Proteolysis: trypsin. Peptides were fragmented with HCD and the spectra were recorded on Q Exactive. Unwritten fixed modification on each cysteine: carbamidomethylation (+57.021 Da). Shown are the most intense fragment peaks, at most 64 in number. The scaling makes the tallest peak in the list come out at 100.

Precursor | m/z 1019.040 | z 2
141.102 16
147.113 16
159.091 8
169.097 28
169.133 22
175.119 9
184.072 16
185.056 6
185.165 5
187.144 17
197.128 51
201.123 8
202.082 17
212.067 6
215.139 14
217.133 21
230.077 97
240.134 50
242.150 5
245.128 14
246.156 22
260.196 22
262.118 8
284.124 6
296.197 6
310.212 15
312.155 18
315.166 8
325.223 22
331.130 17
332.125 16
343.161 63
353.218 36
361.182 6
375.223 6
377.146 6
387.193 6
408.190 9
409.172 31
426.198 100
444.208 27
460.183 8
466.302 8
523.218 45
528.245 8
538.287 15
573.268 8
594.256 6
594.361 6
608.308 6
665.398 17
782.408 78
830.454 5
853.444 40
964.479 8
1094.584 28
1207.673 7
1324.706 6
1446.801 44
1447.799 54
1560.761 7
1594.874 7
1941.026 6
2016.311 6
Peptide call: NDLTFPAAILQAPFYDLK
Certainty: near certain, 99%
PTMs: none
Chemical formula: C97H145N21O27
Calculated monoisotopic mass: 2036.0619 Da
Share of listed intensity explained: 74%
Neutral mass: 2036.065 Da
Interpreted peaks: {"int PA-CO": 141.102, "y1": 147.113, "int PA": 169.097, "int LT-CO": 187.144, "int LT-H2O": 197.128, "a2": 202.082, "b2-H2O": 212.067, "int LT": 215.139, "int FP-CO": 217.133, "b2": 230.077, "int PAA": 240.134, "int LQ": 242.150, "int FP": 245.128, "y2": 260.196, "a3": 315.166, "b3": 343.161, "int PAAI": 353.218, "y3": 375.223, "int PFY": 408.190, "b4-H2O": 426.198, "b4": 444.208, "int PAAIL": 466.302, "int PFYD": 523.218, "y4": 538.287, "b5-H2O": 573.268, "int PAAILQ": 594.361, "y6": 782.408, "y7": 853.444, "y8-NH3": 964.479, "y9": 1094.584, "y10": 1207.673, "y13": 1446.801, "y13 isotope": 1447.799}